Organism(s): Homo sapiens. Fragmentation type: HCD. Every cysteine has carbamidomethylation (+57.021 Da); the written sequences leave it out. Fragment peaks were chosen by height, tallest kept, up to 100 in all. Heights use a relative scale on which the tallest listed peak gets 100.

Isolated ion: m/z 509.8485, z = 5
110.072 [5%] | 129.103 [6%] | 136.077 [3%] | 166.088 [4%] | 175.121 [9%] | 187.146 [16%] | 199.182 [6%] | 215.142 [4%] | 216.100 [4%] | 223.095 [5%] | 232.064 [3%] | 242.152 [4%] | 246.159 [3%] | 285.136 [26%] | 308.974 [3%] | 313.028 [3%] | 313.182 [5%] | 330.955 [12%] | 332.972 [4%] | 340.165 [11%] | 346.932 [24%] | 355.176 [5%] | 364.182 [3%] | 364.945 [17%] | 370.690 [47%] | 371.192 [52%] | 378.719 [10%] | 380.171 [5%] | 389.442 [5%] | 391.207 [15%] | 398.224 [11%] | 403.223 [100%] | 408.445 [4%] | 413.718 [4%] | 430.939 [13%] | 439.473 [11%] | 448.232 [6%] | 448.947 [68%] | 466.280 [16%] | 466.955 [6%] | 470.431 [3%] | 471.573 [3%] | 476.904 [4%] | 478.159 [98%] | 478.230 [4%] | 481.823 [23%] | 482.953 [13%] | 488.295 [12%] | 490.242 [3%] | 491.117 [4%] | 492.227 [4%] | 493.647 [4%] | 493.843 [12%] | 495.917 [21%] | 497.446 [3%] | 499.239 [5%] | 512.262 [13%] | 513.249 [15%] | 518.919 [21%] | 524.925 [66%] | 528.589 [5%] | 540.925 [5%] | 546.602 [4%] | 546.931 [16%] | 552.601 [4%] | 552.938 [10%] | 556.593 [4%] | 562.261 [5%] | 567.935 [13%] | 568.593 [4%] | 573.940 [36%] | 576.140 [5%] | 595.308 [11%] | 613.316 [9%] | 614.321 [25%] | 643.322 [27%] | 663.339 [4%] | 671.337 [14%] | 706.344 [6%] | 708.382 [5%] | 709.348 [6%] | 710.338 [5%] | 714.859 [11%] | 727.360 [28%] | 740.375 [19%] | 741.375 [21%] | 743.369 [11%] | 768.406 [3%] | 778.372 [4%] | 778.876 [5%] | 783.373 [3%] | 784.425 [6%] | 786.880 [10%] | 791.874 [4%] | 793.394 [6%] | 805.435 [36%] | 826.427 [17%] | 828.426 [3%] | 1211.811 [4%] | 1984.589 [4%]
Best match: FHLNTNVM(ox)SGSNGSKENSHNKAR
Estimated confidence: high
Close rivals: none found
Modified residues: oxidation on M8
Chemical formula: C103H165N37O37S
Precursor error: +6.8 ppm
Explained intensity: 30%
Backbone bonds with an ion: 16 of 22
Taxon: Homo sapiens
Order not shown by the fragments: F1-H2, G13-E16, N17-S18, N20-K21
Assignments:
y1 175.121
y2 246.159
y4 488.295
y5(2+) 313.182
y11(2+) 614.321
y12(2+) 671.337
y13(2+) 714.859
y13(3+) 476.904
y14(2+) 743.369
y14(3+) 495.917
y15(2+) 786.880
y15(3+) 524.925
b2 285.136
b3 398.224
b4 512.262
b5 613.316
b6 727.360
b6(2+) 364.182
b7 826.427
b7(2+) 413.718
b16(3+) 573.940
y13-NH3(2+) 706.344
y15-NH3(2+) 778.372
b5-H2O 595.308
b6-H2O 709.348
b6-NH3 710.338
b6-H2O(2+) 355.176
b8-H2O(2+) 478.230
imm(H) 110.072
y15-NH3(2+) M+1 778.876